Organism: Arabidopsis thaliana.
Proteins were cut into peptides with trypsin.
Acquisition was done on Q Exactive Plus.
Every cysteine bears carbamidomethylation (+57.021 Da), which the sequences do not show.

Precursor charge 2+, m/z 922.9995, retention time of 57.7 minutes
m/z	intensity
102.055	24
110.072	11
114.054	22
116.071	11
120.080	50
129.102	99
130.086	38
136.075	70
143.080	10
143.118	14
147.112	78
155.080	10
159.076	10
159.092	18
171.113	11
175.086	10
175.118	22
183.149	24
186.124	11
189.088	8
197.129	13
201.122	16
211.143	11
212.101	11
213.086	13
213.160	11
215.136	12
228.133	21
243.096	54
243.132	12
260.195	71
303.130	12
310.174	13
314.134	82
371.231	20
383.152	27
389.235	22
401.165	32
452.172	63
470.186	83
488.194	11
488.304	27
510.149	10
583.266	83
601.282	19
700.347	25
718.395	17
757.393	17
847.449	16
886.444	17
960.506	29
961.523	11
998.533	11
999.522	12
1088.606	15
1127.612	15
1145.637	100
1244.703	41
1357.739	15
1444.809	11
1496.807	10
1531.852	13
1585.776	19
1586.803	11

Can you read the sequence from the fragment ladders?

The precursor appears at m/z 922.9995 with charge 2+; its neutral mass is 1843.984 Da.

y series, C-terminal end first, starting from the mass of water plus a proton (19.018):
y1 147.112: +128.094 = K
y2 260.195: +113.083 = L/I
y3 389.235: +129.040 = E
y4 488.304: +99.069 = V
y6 718.395: +230.091 = a gap (could be E + T, or M + V, in either order)
y7 847.449: +129.054 = E
y ion 1145.637: +298.188 = a gap (residues unknown)
y ion 1244.703: +99.066 = V
y ion 1444.809: +200.106 = a gap (could be L/I + S, or T + V, in either order)
y ion 1531.852: +87.043 = S
MH+ - last y ion: 313.14 = a gap (residues unknown)

b series (read from the N-terminus; start 1.007, a proton):
b1 114.054: +113.047 = A with the terminal +42.01
b2 243.096: +129.042 = E
b3 314.134: +71.038 = A
b4 401.165: +87.031 = S
b5 488.194: +87.029 = S
b6 601.282: +113.088 = L/I
b7 700.347: +99.065 = V
b ion 998.533: +298.186 = a gap (residues unknown)
b ion 1585.776: +587.243 = a gap (residues unknown)
Remainder from the last b ion to MH+ minus water: 241.21 = a gap (residues unknown)

Sequence with mass gaps: (ac)-AEASSLV(298.186 Da)E(230.091 Da)VELK. L = Leu or Ile.

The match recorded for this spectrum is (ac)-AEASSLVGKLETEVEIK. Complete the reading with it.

298.186 Da is GKL, whose residues add up to 298.200.
230.091 Da is TE, whose residues add up to 230.090.
Peptide mass: 1843.978 Da (calculated).

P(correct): 99%
Fragment ions:
147.112 → y1
260.195 → y2
389.235 → y3
488.304 → y4
718.395 → y6
847.449 → y7
960.506 → y8
1088.606 → y9
1145.637 → y10
1244.703 → y11
1444.809 → y13
1531.852 → y14
114.054 → b1
243.096 → b2
314.134 → b3
401.165 → b4
488.194 → b5
601.282 → b6
700.347 → b7
998.533 → b10
1585.776 → b15
129.102 → y1-H2O
130.086 → y1-NH3
371.231 → y3-H2O
1127.612 → y10-H2O
383.152 → b4-H2O
470.186 → b5-H2O
583.266 → b6-H2O
159.076 → int. AS
186.124 → int. GK
201.122 → int. SL
213.160 → int. LV
215.136 → int. LE-CO
243.132 → int. LE
102.055 → immonium E